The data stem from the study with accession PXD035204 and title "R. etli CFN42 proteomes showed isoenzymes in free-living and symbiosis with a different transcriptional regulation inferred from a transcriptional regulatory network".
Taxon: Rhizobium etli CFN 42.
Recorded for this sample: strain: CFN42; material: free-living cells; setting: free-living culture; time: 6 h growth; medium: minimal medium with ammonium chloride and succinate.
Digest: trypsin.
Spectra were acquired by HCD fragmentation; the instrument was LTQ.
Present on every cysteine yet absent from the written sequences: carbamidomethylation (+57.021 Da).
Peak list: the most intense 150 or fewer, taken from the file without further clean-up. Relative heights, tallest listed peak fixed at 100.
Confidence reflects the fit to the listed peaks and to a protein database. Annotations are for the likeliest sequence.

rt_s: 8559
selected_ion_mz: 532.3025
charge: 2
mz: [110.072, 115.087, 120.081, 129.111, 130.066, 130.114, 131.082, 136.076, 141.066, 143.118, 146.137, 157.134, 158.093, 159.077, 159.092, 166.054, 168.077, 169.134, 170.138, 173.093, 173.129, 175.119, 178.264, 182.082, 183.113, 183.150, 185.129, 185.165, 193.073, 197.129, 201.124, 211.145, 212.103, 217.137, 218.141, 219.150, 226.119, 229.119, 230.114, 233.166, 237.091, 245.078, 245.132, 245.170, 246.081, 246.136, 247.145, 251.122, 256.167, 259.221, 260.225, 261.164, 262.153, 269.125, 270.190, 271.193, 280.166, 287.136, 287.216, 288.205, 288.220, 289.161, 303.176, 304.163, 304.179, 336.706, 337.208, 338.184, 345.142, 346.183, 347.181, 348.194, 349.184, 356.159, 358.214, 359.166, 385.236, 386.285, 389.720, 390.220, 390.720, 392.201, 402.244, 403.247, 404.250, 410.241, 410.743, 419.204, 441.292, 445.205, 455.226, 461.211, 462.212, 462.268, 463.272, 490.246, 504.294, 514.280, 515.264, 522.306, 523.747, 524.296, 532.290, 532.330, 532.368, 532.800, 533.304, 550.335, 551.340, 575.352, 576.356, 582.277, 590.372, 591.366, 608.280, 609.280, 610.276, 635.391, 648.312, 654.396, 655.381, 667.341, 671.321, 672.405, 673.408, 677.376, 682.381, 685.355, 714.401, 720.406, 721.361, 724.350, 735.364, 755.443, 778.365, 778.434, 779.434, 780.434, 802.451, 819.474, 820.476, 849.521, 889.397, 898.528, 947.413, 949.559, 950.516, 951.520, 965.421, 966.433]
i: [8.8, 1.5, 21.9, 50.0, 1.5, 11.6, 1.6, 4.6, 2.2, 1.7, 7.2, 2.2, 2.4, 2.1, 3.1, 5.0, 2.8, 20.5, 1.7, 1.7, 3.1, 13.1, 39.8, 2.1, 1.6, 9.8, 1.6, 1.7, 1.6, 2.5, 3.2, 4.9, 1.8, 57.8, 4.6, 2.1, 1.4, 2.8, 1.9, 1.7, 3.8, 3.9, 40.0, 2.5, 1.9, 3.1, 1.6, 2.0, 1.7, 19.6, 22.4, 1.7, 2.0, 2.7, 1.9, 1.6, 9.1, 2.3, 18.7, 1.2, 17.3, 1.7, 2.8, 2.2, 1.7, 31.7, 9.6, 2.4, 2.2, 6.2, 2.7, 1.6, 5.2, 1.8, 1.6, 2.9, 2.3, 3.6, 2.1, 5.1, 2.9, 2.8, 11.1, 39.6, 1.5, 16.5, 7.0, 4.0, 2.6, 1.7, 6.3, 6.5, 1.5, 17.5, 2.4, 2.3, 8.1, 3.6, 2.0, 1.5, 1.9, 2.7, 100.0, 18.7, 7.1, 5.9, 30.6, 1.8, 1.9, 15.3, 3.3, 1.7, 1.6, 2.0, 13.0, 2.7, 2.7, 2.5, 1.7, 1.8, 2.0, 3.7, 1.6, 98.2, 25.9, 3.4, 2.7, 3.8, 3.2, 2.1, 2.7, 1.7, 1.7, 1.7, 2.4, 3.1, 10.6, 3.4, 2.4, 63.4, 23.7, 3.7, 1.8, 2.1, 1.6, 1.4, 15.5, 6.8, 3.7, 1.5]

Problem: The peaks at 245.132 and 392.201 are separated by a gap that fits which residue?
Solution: Difference 147.069, in line with phenylalanine (F) (residue mass 147.068).

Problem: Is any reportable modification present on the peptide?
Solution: No, nothing to report.

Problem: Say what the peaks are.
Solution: 120.081: imm. F, 158.093: y1-NH3, 173.129: internal LS-CO, 175.119: y1, 183.113: internal LS-H2O, 183.150: internal PI-CO, 201.124: internal LS, 211.145: internal PI, 217.137: a2, 218.141: a2 isotope, 245.132: b2, 246.136: b2 isotope, 262.153: y2, 336.706: y6++, 337.208: y6++ isotope, 349.184: y3, 358.214: internal FPI, 392.201: b3, 410.241: y7++, 410.743: y7++ isotope, 462.268: y4, 463.272: y4 isotope, 575.352: y5, 576.356: y5 isotope, 654.396: y6-H2O, 655.381: y6-NH3, 672.405: y6, 673.408: y6 isotope, 802.451: b7, 819.474: y7, 820.476: y7 isotope, 950.516: y8, 951.520: y8 isotope

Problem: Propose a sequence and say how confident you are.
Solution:
1) IMFPILSSR: confident
Likely also present: MLQESVDALFDNGR/3 at m/z 532.26, with 346.183: y3, 461.211: y4, 608.280: y5, 721.361: y6